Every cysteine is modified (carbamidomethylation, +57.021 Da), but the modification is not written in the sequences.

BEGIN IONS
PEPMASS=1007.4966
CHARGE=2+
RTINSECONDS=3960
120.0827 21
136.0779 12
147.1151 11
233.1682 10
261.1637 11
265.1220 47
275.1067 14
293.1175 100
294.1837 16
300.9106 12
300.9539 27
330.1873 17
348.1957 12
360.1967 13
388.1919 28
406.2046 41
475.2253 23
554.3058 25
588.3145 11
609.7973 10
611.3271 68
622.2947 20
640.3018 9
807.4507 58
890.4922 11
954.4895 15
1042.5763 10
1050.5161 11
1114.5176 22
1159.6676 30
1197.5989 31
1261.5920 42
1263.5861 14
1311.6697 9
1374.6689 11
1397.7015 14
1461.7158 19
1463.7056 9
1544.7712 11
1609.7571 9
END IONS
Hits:
- EYIFSIFCM[+15.9949]PVGPYFK (confidence 99%)
Mods: oxidation on M9
Formula: C98H136N18O24S2
Calculated mass: 2012.9416 Da
Precursor mass error: +18.4 ppm
Intensity explained: 77%
Cleavages seen: 12 of 15
Source protein: Branched-chain-amino-acid aminotransferase (ilvE, A0A1D2K8Z0)
Protein positions: 144-159
Organism: Brochothrix thermosphacta
Fragment annotation: Imm-F (120.0827) | Imm-Y (136.0779) | y1 (147.1151) | int(IF-CO) (233.1682) | int(IF) (261.1637) | a2 (265.1220) | b2-H2O (275.1067) | b2 (293.1175) | y2 (294.1837) | int(IFS-H2O) (330.1873) | int(IFS) (348.1957) | b3-H2O (388.1919) | b3 (406.2046) | y4 (554.3058) | y5 (611.3271) | b5-H2O (622.2947) | b5 (640.3018) | y7 (807.4507) | y8-CH4SO (890.4922) | y8 (954.4895) | y9-CH4SO (1050.5161) | y9 (1114.5176) | y10-CH4SO (1197.5989) | y10 (1261.5920) | y11 (1374.6689) | y12 (1461.7158)

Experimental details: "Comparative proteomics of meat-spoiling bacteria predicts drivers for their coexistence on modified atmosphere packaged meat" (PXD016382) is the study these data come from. The sample: material: bacterial cells; medium: meat simulation medium; time: exponential growth phase. The enzyme used for digestion was trypsin. The instrument in this experiment was Q Exactive HF-X; ions were fragmented by HCD.